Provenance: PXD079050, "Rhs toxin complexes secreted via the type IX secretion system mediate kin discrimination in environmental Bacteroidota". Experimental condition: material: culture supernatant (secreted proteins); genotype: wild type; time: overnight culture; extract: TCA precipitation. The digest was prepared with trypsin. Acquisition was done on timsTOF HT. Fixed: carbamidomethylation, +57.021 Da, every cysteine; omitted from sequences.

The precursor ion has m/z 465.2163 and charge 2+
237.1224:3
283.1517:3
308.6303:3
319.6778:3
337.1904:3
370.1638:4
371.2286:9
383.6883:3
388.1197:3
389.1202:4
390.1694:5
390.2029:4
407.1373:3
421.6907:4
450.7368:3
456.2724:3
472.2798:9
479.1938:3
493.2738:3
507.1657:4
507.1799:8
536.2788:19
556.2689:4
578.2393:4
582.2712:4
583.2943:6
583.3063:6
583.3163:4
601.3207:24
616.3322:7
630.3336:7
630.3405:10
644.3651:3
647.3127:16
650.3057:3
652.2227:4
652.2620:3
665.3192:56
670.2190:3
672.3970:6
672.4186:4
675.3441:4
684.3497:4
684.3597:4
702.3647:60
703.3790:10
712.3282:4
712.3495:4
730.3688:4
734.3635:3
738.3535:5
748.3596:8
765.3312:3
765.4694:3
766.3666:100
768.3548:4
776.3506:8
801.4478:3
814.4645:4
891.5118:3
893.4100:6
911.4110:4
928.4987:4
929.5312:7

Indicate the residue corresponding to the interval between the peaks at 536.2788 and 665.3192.
The difference is 129.0404, which corresponds to glutamate (E), residue mass 129.0426.

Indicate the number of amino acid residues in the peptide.
7 residues.

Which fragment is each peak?
536.2788 y4
665.3192 y5
766.3666 y6
383.6883 y6 2+
371.2286 y3-H2O
472.2798 y4-CH4SO
601.3207 y5-CH4SO
647.3127 y5-H2O
702.3647 y6-CH4SO
748.3596 y6-H2O
652.2227 b5-H2O
237.1224 a2
390.1694 M(+15.99)Q(+0.98)L internal

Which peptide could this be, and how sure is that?
* YTEM(+15.99)Q(+0.98)LK (confidence 0.85)
* something else (confidence 0.15)

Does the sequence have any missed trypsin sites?
No missed sites.

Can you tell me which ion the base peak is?
The peak at m/z 766.3666 is y6: the last 6 residues (TEMQLK), charge 1+.